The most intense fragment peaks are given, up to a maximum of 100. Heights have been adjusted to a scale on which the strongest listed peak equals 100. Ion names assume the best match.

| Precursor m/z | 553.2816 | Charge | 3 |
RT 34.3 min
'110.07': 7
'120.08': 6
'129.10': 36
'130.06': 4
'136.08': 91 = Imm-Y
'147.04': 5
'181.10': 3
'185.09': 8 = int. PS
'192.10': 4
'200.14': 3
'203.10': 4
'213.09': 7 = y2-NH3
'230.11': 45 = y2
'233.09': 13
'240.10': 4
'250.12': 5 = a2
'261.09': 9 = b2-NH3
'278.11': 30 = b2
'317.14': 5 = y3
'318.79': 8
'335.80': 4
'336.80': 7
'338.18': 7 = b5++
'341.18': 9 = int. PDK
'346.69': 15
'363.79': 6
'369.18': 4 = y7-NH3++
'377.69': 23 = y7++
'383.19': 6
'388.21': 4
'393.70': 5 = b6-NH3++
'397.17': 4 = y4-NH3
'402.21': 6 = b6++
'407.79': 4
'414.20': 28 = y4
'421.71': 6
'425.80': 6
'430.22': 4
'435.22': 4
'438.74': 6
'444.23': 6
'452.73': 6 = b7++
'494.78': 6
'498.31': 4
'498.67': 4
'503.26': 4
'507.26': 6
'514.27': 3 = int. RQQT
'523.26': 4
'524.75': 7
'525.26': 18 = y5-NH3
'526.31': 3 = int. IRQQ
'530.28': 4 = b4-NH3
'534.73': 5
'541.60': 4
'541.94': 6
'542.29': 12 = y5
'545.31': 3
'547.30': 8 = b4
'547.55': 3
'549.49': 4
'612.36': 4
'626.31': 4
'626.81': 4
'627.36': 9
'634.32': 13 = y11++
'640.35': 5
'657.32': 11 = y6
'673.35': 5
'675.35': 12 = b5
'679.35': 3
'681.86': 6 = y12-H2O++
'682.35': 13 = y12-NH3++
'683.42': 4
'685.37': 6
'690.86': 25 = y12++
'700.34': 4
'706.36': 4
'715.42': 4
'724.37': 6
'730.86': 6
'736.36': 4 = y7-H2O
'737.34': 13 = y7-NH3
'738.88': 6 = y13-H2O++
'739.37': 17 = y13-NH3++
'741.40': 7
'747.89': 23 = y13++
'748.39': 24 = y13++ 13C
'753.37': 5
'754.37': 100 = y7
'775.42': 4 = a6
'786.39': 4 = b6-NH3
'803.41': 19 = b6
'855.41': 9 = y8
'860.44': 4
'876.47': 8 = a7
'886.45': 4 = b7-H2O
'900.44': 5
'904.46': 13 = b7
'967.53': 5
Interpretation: YNIRQQTPDKPSPN (confident, 99%)
Monoisotopic mass: 1656.8220 Da; Matched intensity: 67%; Cleavages seen: 12 of 13; Protein: Cadherin-13 (CDH13, P55290); Measured neutral mass: 1656.823 Da

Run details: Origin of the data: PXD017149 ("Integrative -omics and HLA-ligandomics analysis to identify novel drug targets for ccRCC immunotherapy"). Species sampled: Homo sapiens. Sample details: material: tumor tissue; clinical group: clear cell renal cell carcinoma; extract: HLA class II peptides (Tü39 and L243 immunoprecipitation). No protease step here; the peptides were measured undigested. The instrument was LTQ Orbitrap, and the fragmentation method was HCD.